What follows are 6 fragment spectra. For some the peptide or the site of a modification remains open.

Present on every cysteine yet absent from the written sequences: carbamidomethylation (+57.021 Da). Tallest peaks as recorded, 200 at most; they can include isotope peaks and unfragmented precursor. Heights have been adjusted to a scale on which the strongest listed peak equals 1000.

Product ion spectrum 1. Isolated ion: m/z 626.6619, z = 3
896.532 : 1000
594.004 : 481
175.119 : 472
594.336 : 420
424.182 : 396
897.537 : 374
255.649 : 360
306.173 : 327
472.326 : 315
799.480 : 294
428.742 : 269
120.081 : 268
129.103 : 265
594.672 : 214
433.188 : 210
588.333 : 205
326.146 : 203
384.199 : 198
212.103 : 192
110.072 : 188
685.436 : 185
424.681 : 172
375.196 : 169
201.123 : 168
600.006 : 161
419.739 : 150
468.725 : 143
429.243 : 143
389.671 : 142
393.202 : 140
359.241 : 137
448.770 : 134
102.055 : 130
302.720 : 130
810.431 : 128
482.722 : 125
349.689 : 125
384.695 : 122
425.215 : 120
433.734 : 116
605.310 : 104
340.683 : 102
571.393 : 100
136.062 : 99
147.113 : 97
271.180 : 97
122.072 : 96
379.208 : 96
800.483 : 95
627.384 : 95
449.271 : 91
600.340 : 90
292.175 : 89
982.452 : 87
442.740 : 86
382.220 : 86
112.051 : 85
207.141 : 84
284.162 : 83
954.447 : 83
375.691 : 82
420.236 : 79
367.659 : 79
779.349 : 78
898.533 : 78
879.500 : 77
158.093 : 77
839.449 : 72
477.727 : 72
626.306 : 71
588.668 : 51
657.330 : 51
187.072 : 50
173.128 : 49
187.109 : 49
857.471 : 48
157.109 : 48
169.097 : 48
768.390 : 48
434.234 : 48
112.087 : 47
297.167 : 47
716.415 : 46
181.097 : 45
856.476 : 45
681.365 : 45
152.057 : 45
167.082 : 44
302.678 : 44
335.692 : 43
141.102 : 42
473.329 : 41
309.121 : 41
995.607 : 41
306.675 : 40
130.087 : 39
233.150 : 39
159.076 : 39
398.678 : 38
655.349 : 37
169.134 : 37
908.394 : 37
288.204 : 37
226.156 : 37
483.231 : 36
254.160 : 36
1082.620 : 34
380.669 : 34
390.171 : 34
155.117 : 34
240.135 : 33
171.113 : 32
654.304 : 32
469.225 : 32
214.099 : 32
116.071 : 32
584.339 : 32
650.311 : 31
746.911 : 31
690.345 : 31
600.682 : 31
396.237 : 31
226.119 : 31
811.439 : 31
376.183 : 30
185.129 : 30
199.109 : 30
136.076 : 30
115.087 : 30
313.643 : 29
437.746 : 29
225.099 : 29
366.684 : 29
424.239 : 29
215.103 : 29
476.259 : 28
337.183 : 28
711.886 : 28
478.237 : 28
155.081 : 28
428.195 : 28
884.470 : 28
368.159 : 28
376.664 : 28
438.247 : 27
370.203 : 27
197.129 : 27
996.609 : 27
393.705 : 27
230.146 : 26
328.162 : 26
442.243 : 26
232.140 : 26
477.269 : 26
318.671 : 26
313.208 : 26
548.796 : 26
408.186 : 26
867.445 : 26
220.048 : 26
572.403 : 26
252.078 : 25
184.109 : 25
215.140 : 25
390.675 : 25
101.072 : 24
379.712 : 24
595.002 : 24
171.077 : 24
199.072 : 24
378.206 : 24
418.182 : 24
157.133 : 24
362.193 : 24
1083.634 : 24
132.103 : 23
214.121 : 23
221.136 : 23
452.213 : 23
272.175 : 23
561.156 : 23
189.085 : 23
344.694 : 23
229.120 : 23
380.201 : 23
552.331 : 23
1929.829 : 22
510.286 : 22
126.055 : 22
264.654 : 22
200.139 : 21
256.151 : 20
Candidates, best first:
* RRQS[+79.9663]TSSVPNNVIALR: 0.90
* RRQST[+79.9663]SSVPNNVIALR: 0.05
The fragments leave the site open.
Ion assignments for the first candidate: 896.532 = y8, 594.004 = prec-H3PO4^3+, 175.119 = y1, 594.336 = prec-H3PO4^3+ M+1, 897.537 = y8 M+1, 255.649 = b4-H3PO4^2+, 306.173 = b5-H3PO4^2+, 472.326 = y4, 799.480 = y7, 594.672 = prec-H3PO4^3+ M+2, 433.188 = b7-H2O^2+, 326.146 = int(PNN), 212.103 = int(PN), 685.436 = y6, 389.671 = b6-H2O^2+, 393.202 = b7-H3PO4^2+, 359.241 = y3, 448.770 = y8^2+, 482.722 = b8-H2O^2+, 349.689 = b6-H3PO4^2+, 425.215 = int(VPNN), 605.310 = b11-H3PO4^2+, 571.393 = y5, 271.180 = y2-NH3, 800.483 = y7 M+1, 449.271 = y8^2+ M+1, 982.452 = b8, 442.740 = b8-H3PO4^2+, 284.162 = int(SVP), 898.533 = y8 M+2, 879.500 = y8-NH3, 158.093 = y1-NH3, 187.109 = int(SV), 157.109 = b2^2+, 169.097 = int(SV-H2O), 112.087 = imm(R-NH3), 473.329 = y4 M+1, 995.607 = y9, 306.675 = b5-H3PO4^2+ M+1, 398.678 = b6^2+, 169.134 = int(VP-CO), 288.204 = y2, 390.171 = b6-H2O^2+ M+1, 654.304 = b11^2+, 746.911 = b14-H3PO4^2+, 185.129 = int(IA), 424.239 = b3-NH3, 884.470 = b8-H3PO4, 197.129 = int(VP), 996.609 = y9 M+1, 393.705 = b7-H3PO4^2+ M+1, 328.162 = int(NNV), 313.208 = b2, 184.109 = int(PN-CO), 390.675 = b6-H2O^2+ M+2, 101.072 = imm(Q), 595.002 = prec-H3PO4^3+ M+3, 157.133 = int(IA-CO), 214.121 = int(NV), 221.136 = b3^2+, 510.286 = b4-H3PO4, 256.151 = b4-H3PO4^2+ M+1

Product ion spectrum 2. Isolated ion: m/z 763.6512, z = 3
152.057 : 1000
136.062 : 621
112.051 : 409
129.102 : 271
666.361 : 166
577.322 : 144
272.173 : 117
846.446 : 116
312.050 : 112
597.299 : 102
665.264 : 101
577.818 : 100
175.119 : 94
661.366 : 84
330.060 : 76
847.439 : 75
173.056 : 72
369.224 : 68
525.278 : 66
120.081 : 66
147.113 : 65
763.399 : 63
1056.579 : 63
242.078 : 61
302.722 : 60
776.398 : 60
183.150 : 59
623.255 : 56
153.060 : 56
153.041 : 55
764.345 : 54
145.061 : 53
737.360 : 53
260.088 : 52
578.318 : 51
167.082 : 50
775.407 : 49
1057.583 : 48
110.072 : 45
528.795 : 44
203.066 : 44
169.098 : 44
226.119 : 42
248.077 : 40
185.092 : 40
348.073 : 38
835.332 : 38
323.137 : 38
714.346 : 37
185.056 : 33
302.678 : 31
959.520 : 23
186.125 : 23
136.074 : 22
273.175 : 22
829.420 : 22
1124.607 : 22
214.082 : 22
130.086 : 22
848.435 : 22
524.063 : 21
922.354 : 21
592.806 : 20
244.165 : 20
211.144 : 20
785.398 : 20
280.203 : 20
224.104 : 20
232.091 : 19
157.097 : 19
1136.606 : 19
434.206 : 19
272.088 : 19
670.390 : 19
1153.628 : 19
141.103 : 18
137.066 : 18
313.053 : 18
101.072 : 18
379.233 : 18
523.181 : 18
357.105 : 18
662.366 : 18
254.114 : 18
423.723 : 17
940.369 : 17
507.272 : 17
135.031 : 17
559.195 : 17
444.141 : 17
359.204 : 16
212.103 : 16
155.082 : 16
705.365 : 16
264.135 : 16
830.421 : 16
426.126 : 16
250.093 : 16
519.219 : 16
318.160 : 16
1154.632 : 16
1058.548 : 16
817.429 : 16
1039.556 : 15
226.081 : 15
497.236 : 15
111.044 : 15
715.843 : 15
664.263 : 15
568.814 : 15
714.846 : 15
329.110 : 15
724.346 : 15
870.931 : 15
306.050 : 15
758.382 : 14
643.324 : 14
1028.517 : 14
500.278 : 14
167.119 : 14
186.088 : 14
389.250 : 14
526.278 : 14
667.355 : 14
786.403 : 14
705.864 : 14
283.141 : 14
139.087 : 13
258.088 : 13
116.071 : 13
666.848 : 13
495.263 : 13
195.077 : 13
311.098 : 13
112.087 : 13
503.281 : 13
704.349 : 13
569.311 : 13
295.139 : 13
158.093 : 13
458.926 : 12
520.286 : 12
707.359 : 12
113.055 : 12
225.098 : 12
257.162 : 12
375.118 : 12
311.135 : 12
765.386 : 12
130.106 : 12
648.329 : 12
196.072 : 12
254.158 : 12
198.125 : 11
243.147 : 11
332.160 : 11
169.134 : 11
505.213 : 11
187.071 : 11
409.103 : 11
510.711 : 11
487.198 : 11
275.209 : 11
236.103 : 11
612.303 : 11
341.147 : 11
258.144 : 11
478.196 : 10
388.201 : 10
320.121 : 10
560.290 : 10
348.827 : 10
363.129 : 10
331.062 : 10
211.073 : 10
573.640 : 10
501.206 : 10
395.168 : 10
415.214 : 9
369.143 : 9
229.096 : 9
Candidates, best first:
* DGSDS[+79.9663]PSGSVS[+79.9663]PPIANGTNNKK: 0.40
* DGSDSPSGS[+79.9663]VS[+79.9663]PPIANGTNNKK: 0.15
* DGSDS[+79.9663]PSGS[+79.9663]VSPPIANGTNNKK: 0.15
* DGSDS[+79.9663]PS[+79.9663]GSVSPPIANGTNNKK: 0.10
The fragments leave the site open.
Ion assignments for the first candidate: 129.102 = y1-H2O, 577.322 = y11^2+, 846.446 = y8, 661.366 = y6, 173.056 = b2, 147.113 = y1, 1056.579 = y10, 242.078 = b3-H2O, 145.061 = a2, 260.088 = b3, 775.407 = y7, 1057.583 = y10 M+1, 528.795 = y10^2+, 302.678 = y5^2+, 959.520 = y9, 829.420 = y8-NH3, 130.086 = y1-NH3, 232.091 = a3, 1136.606 = y11-NH3, 1153.628 = y11, 357.105 = b4-H2O, 662.366 = y6 M+1, 423.723 = y8^2+, 444.141 = b5-H3PO4, 830.421 = y8-NH3 M+1, 1154.632 = y11 M+1, 1039.556 = y10-NH3, 568.814 = y11-NH3^2+, 758.382 = y7-NH3, 389.250 = y3, 569.311 = y11-NH3^2+ M+1, 520.286 = y10-NH3^2+, 375.118 = b4, 130.106 = y1-H2O M+1, 275.209 = y2, 388.201 = y7^2+, 415.214 = y8-NH3^2+

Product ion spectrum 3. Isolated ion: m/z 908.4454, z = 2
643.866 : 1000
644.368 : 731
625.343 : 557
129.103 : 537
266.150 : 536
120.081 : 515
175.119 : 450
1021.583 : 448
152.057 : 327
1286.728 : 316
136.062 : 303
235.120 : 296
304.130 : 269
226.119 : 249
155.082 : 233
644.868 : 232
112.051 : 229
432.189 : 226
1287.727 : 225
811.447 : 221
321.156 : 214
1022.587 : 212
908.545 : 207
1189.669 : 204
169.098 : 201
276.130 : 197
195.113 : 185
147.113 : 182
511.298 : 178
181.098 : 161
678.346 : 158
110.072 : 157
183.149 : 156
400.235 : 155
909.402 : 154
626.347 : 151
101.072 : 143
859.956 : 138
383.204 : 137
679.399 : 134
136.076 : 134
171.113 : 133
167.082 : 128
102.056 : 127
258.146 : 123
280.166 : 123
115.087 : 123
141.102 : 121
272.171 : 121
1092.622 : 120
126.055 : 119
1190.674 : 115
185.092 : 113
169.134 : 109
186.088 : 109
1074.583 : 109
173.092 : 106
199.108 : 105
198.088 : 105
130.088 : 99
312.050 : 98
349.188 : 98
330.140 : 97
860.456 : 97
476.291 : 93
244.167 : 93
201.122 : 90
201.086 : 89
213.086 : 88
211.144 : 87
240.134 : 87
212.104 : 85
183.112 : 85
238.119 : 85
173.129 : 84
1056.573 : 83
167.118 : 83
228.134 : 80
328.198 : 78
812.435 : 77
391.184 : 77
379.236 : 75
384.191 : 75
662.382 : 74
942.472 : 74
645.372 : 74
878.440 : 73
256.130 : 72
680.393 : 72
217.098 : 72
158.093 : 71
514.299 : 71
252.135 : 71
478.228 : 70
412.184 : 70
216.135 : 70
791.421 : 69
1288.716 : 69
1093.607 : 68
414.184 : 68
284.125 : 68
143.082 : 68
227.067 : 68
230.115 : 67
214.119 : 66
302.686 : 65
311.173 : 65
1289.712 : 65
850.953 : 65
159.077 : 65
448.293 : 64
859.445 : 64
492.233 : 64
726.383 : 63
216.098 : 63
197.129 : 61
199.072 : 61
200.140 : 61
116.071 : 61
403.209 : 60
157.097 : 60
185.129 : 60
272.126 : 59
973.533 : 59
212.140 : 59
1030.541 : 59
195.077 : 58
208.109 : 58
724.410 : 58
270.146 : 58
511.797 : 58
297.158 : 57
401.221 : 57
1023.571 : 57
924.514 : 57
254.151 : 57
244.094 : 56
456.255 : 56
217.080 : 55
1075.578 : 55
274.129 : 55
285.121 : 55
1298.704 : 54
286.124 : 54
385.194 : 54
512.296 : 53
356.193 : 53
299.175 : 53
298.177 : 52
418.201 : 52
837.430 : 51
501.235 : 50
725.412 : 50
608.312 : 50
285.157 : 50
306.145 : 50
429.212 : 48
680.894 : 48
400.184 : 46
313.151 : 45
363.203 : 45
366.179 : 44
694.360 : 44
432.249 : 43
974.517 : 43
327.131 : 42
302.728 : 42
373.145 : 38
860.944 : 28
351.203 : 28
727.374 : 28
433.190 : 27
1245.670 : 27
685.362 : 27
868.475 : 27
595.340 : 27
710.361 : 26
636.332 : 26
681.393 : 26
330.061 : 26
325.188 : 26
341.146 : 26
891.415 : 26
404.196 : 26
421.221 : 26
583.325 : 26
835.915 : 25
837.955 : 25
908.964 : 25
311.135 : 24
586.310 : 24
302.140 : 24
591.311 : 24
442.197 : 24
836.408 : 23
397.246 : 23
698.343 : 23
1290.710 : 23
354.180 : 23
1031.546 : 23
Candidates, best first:
* SS[+79.9663]FQPPAPISVPQPQR: 0.50
* S[+79.9663]SFQPPAPISVPQPQR: 0.50
The fragments leave the site open.
Ion assignments for the first candidate: 643.866 = y12^2+, 644.368 = y12^2+ M+1, 625.343 = y5, 266.150 = int(PPA), 120.081 = imm(F), 175.119 = y1, 1021.583 = y9, 1286.728 = y12, 304.130 = b3-H3PO4, 644.868 = y12^2+ M+2, 432.189 = b4-H3PO4, 1287.727 = y12 M+1, 811.447 = y7, 1022.587 = y9 M+1, 1189.669 = y11, 511.298 = y9^2+, 400.235 = y3, 626.347 = y5 M+1, 101.072 = imm(Q), 383.204 = y3-NH3, 280.166 = int(PIS-H2O), 1092.622 = y10, 1190.674 = y11 M+1, 476.291 = int(PPAPI), 379.236 = int(PAPI), 645.372 = y12^2+ M+3, 158.093 = y1-NH3, 724.410 = y6, 511.797 = y9^2+ M+1, 512.296 = y9^2+ M+2, 298.177 = int(PIS), 725.412 = y6 M+1, 608.312 = y5-NH3, 363.203 = int(PPAP), 433.190 = b4-H3PO4 M+1, 595.340 = y11^2+, 325.188 = int(VPQ), 397.246 = int(PISV), 354.180 = int(QPQ)

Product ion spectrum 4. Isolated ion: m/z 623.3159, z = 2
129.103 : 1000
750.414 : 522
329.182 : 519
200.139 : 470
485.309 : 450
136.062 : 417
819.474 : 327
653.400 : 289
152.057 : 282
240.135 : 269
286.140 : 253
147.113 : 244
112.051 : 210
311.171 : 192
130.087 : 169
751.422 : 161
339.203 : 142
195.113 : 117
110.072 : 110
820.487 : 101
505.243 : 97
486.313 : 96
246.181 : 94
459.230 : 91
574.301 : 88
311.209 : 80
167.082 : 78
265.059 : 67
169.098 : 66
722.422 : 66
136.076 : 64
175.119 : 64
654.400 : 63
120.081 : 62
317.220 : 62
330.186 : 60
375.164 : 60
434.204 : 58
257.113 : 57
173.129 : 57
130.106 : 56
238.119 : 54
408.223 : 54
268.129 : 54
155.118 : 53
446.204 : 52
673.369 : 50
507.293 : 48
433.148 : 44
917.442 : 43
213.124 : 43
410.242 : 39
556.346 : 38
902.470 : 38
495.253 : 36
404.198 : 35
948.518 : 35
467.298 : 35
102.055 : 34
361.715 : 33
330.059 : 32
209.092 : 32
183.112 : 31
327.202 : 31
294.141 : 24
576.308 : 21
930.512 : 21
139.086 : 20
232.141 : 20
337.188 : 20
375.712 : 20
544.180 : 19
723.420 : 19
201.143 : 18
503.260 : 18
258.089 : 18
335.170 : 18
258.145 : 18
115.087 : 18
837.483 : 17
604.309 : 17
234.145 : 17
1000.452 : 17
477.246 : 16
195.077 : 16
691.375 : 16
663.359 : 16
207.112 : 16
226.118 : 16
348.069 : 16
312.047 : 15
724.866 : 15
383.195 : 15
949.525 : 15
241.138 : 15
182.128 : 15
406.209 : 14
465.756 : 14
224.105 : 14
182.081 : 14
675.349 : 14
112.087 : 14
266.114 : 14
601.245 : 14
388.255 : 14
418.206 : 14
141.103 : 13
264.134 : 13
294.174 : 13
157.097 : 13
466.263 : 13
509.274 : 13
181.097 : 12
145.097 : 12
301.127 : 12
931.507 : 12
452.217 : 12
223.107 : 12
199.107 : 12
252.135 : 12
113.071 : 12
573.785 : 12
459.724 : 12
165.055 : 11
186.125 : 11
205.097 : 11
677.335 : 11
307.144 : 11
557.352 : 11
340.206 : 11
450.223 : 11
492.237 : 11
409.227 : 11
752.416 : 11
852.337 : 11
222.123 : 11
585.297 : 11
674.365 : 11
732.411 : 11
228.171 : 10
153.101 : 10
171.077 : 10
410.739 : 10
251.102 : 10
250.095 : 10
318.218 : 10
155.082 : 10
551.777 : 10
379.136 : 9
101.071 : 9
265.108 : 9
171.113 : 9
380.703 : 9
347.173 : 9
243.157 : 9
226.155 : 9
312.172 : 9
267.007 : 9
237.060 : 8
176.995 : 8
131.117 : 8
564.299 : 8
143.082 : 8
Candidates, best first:
* AKEPS[+79.9663]PAPAAVK: 0.99
Ion assignments: 129.103 = y1-H2O, 329.182 = b3, 200.139 = b2, 485.309 = y5, 819.474 = y9-H3PO4, 653.400 = y7, 240.135 = int(APA), 147.113 = y1, 311.171 = b3-H2O, 130.087 = y1-NH3, 339.203 = int(PAAV), 486.313 = y5 M+1, 246.181 = y2, 459.230 = y9^2+, 722.422 = y8-H3PO4, 654.400 = y7 M+1, 317.220 = y3, 330.186 = b3 M+1, 130.106 = y1-H2O M+1, 408.223 = b4-H2O, 507.293 = int(PAPAAV), 433.148 = int(PS[+79.9663]PA), 917.442 = y9, 410.242 = y9-H3PO4^2+, 556.346 = y6, 902.470 = b10-H3PO4, 495.253 = b5-H3PO4, 948.518 = y10-H3PO4, 102.055 = imm(E), 361.715 = y8-H3PO4^2+, 183.112 = b2-NH3, 327.202 = y7^2+, 337.188 = int(PAPA), 723.420 = y8-H3PO4 M+1, 201.143 = b2 M+1, 1000.452 = b10, 949.525 = y10-H3PO4 M+1, 241.138 = int(APA) M+1, 182.128 = b2-H2O, 388.255 = y4, 557.352 = y6 M+1, 340.206 = int(PAAV) M+1, 450.223 = y9-H2O^2+, 409.227 = b4-H2O M+1, 228.171 = y2-H2O, 380.703 = b8-H3PO4^2+, 312.172 = b3-H2O M+1

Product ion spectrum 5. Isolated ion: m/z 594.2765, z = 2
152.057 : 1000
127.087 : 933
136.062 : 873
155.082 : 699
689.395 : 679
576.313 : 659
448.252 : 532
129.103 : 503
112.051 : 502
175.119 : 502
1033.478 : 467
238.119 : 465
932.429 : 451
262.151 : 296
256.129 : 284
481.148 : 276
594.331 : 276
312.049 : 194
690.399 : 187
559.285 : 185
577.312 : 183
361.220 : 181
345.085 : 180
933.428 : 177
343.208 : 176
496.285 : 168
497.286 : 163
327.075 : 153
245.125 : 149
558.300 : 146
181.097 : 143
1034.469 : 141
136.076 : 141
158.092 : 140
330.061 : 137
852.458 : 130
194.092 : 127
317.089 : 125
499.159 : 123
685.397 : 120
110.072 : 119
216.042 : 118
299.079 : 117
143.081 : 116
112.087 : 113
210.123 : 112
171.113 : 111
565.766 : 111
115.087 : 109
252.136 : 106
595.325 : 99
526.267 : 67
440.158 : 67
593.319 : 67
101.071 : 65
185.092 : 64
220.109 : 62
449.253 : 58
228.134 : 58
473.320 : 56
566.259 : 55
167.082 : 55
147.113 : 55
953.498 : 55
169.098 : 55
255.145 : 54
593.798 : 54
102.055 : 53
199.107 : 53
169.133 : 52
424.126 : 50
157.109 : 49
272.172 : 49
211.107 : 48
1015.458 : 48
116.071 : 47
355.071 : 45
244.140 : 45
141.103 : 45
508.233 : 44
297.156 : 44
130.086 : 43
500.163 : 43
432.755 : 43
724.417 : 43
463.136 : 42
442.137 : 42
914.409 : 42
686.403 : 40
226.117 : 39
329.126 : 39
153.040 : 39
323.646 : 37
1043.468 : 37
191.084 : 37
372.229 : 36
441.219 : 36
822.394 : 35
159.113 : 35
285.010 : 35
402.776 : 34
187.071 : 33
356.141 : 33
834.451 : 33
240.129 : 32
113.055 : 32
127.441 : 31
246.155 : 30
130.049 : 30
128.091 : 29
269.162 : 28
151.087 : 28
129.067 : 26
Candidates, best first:
* GPTY[+79.9663]IQSVSR: 0.99
Ion assignments: 127.087 = a2, 155.082 = b2, 689.395 = y6, 576.313 = y5, 448.252 = y4, 175.119 = y1, 1033.478 = y8, 238.119 = b3-H2O, 932.429 = y7, 262.151 = y2, 256.129 = b3, 481.148 = b4-H2O, 690.399 = y6 M+1, 559.285 = y5-NH3, 577.312 = y5 M+1, 361.220 = y3, 345.085 = int(TY[+79.9663]), 933.428 = y7 M+1, 343.208 = y3-H2O, 327.075 = int(TY[+79.9663]-H2O), 245.125 = y2-NH3, 558.300 = y5-H2O, 181.097 = int(PT-H2O), 136.076 = imm(Y), 158.092 = y1-NH3, 317.089 = int(TY[+79.9663]-CO), 499.159 = b4, 216.042 = imm(Y(ph)), 112.087 = imm(R-NH3), 171.113 = int(PT-CO), 565.766 = y9^2+, 101.071 = imm(Q), 449.253 = y4 M+1, 228.134 = a3, 199.107 = int(PT), 424.126 = int(PTY[+79.9663]-H2O), 157.109 = y1-H2O, 1015.458 = y8-H2O, 244.140 = y2-H2O, 508.233 = y8-H2O^2+, 500.163 = b4 M+1, 442.137 = int(PTY[+79.9663]), 914.409 = y7-H2O, 128.091 = a2 M+1

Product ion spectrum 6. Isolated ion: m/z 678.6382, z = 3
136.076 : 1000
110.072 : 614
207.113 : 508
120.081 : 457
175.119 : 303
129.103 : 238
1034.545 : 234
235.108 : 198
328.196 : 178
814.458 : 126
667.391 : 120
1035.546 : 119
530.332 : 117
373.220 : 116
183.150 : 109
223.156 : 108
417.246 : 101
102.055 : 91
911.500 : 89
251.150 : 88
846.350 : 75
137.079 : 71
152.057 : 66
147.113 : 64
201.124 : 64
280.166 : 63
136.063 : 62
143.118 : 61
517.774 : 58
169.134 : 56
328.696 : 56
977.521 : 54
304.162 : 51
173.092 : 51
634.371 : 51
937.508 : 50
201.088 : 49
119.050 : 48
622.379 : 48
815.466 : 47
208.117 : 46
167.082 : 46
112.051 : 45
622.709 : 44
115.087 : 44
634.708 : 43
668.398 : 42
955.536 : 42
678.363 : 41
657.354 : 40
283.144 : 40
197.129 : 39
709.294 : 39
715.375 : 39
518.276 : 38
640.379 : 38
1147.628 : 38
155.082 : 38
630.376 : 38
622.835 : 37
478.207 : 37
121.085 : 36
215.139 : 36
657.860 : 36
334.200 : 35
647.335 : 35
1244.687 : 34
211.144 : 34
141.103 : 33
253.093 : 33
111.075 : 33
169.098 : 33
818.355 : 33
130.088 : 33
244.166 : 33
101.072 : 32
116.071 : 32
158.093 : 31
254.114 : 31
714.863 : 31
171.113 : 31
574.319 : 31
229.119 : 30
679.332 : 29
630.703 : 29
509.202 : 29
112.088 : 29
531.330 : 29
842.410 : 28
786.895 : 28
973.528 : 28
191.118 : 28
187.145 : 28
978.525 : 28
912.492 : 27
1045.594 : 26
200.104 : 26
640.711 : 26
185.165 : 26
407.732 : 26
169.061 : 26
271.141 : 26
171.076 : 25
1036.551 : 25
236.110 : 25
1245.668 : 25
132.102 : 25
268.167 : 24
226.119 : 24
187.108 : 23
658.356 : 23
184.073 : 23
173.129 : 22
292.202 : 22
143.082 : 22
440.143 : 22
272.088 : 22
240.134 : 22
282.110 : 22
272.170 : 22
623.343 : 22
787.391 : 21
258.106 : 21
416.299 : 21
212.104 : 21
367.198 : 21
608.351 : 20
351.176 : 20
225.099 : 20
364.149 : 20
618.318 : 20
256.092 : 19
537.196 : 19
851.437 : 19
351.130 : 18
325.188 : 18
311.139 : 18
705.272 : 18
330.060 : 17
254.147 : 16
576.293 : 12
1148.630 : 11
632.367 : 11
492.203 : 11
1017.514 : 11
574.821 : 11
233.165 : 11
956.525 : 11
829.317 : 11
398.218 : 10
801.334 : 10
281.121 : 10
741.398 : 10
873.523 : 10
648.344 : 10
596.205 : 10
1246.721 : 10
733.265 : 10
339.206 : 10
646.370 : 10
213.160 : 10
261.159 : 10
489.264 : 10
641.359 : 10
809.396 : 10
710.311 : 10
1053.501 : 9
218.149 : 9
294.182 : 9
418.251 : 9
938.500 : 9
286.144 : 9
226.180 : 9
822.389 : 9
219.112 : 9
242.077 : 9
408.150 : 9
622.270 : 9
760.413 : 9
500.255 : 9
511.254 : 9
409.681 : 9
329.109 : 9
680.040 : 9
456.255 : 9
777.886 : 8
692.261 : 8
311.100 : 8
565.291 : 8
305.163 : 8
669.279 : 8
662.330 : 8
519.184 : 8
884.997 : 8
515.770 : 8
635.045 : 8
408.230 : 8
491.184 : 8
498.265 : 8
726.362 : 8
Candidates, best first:
* YAEGSDS[+79.9663]PIGYFHLLER: 0.98
Ion assignments: 136.076 = imm(Y), 110.072 = imm(H), 207.113 = a2, 120.081 = imm(F), 175.119 = y1, 1034.545 = y8, 235.108 = b2, 814.458 = y6, 667.391 = y5, 1035.546 = y8 M+1, 530.332 = y4, 183.150 = int(PI-CO), 223.156 = int(HL-CO), 417.246 = y3, 102.055 = imm(E), 251.150 = int(HL), 137.079 = imm(Y) M+1, 143.118 = int(IG-CO), 517.774 = y8^2+, 977.521 = y7, 304.162 = y2, 173.092 = int(AE-CO), 201.088 = int(AE), 815.466 = y6 M+1, 208.117 = a2 M+1, 668.398 = y5 M+1, 657.354 = y11-H3PO4^2+, 283.144 = int(YF-CO), 518.276 = y8^2+ M+1, 1147.628 = y9, 121.085 = imm(F) M+1, 657.860 = y11-H3PO4^2+ M+1, 334.200 = y5^2+, 1244.687 = y10, 211.144 = int(PI), 111.075 = imm(H) M+1, 158.093 = y1-NH3, 714.863 = y12-H3PO4^2+, 171.113 = int(IG), 574.319 = y9^2+, 112.088 = imm(R-NH3), 786.895 = y14-H3PO4^2+, 978.525 = y7 M+1, 407.732 = y6^2+, 1036.551 = y8 M+2, 236.110 = b2 M+1, 268.167 = int(PIG), 658.356 = y11-H3PO4^2+ M+2, 787.391 = y14-H3PO4^2+ M+1, 364.149 = b3, 311.139 = int(YF), 1148.630 = y9 M+1, 1017.514 = y8-NH3, 574.821 = y9^2+ M+1, 398.218 = int(FHL), 489.264 = y7^2+, 418.251 = y3 M+1, 692.261 = b7-H3PO4, 305.163 = y2 M+1, 408.230 = y6^2+ M+1

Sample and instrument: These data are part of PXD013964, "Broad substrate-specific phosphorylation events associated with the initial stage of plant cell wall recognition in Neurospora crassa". The analysed material came from Neurospora crassa. The protease used was trypsin. Source instrument: Q Exactive.